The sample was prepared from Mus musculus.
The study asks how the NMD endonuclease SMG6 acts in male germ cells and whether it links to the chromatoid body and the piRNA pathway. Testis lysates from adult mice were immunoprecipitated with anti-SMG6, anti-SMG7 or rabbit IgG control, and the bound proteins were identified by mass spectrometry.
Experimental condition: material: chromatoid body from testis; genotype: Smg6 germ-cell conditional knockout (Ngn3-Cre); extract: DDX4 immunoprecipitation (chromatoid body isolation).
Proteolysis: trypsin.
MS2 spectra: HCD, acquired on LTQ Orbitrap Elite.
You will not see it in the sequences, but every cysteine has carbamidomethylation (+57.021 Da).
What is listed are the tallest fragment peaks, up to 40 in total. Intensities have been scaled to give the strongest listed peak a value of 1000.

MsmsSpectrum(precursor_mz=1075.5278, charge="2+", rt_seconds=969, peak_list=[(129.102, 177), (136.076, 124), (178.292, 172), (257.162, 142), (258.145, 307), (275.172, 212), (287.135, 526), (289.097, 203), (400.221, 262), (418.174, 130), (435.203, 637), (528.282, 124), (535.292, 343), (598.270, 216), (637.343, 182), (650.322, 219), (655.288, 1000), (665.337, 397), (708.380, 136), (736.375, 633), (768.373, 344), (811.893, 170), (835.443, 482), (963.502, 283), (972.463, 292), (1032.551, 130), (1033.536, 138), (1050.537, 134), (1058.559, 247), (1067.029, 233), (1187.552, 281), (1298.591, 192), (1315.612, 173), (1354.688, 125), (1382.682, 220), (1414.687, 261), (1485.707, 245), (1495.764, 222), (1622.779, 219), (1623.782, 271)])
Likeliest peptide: SAQLQHAVQSQGFIGYCQK
Match probability: 99%
Modifications: only the fixed ones
Mass error: +1.7 ppm
Backbone bonds with an ion: 14 of 18
From protein: Protein transport protein Sec31A (Sec31a, Q3UPL0)
Protein's organism: Mus musculus
Residues whose order the peaks leave open: S1-Q3, G12-F13, Q18-K19
Fragment annotation: 129.10 = y1-H2O+ | 136.08 = immonium Y | 257.16 = y2-H2O+ | 258.15 = y2-NH3+ | 275.17 = y2+ | 287.14 = b3+ | 289.10 = internal CQ | 400.22 = b4+ | 418.17 = y3-NH3+ | 435.20 = y3+ | 528.28 = b5+ | 598.27 = y4+ | 637.34 = a6+ | 655.29 = y5+ | 665.34 = b6+ | 708.38 = a7+ | 736.38 = b7+ | 768.37 = y6+ | 811.89 = y14++ | 835.44 = b8+ | 963.50 = b9+ | 972.46 = y8+ | 1050.54 = b10+ | 1187.55 = y10+ | 1298.59 = y11-NH3+ | 1315.61 = y11+ | 1354.69 = a13+ | 1382.68 = b13+ | 1414.69 = y12+ | 1485.71 = y13+ | 1495.76 = b14+ | 1622.78 = y14+ | 1623.78 = y14+ iso1